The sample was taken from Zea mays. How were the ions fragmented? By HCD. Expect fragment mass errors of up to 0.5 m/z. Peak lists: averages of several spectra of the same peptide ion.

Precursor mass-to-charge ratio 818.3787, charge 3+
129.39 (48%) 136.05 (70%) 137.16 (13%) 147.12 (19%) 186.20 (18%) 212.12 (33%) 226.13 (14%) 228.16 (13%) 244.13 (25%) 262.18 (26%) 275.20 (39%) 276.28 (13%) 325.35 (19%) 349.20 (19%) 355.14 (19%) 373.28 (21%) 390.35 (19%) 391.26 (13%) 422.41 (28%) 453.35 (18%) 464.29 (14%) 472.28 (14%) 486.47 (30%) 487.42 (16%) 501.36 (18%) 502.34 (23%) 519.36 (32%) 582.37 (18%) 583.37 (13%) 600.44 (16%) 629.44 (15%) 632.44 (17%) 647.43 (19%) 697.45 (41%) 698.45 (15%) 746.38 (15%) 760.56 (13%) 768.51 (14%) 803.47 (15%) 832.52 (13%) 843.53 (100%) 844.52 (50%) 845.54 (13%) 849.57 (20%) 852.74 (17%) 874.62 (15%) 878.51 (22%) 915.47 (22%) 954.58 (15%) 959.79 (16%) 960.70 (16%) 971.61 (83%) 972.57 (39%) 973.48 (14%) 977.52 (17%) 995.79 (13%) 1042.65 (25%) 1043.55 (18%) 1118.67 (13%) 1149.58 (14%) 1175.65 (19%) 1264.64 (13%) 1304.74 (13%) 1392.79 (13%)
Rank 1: YGQDATNVGDEGGFAPNIQEN[Deamidated]KK
Probability: 98%
Calculated monoisotopic mass: 2452.1143 Da
Intensity explained: 54%
Order not shown by the fragments: Y1-Q3, A5-N7, G9-G13
Identified fragments: Imm-Y (136.05); y1 (147.12); y2 (275.20); b3 (349.20); y3-NH3 (373.28); y3 (390.35); b4 (464.29); y8^2 (486.47); y4-H2O (501.36); y4-NH3 (502.34); y4 (519.36); y5-H2O (629.44); y5 (647.43); b14-H2O^2 (697.45); y6 (760.56); b8-NH3 (832.52); y16-H2O^2 (843.53); b8 (849.57); y16^2 (852.74); y7 (874.62); a9 (878.51); y8-NH3 (954.58); y8 (971.61); y8 13C (972.57); y19^2 (995.79); y9 (1042.65); y9 13C (1043.55); b13 (1264.64)